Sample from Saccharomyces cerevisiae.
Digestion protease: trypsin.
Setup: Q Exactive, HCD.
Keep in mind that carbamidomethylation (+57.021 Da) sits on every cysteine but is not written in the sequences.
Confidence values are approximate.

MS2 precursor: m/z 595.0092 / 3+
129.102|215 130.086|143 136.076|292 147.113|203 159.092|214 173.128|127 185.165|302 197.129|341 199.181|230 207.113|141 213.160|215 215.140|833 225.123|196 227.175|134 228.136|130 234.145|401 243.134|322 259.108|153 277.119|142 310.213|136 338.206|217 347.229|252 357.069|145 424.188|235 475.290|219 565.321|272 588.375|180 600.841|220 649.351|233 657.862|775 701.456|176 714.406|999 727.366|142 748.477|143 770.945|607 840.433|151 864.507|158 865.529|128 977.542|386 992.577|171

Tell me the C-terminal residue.
Lysine, i.e. K.

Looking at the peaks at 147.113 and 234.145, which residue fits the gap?
The gap comes to 87.032. The residue that fits is serine (S), residue mass 87.032.

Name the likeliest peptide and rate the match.
ELLLNAHQYLIQLSK
Estimated confidence: 0.99

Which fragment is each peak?
129.102 [y1-H2O] | 130.086 [y1-NH3] | 136.076 [Imm-Y] | 147.113 [y1] | 199.181 [internal LL-CO] | 215.140 [a2] | 225.123 [b2-H2O] | 227.175 [internal LL] | 228.136 [internal LN] | 234.145 [y2] | 243.134 [b2] | 338.206 [b3-H2O] | 347.229 [y3] | 475.290 [y4] | 565.321 [y9 2+] | 588.375 [y5] | 600.841 [y10 2+] | 649.351 [y11-NH3 2+] | 657.862 [y11 2+] | 701.456 [y6] | 714.406 [y12 2+] | 770.945 [y13 2+] | 992.577 [y8]

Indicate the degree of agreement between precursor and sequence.
Expected m/z 595.0086; deviation +1.0 ppm.

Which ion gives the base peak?
It is y12 2+ at m/z 714.406: the last 12 residues (LNAHQYLIQLSK), charge 2+.

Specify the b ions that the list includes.
b2.

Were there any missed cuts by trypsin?
No missed sites.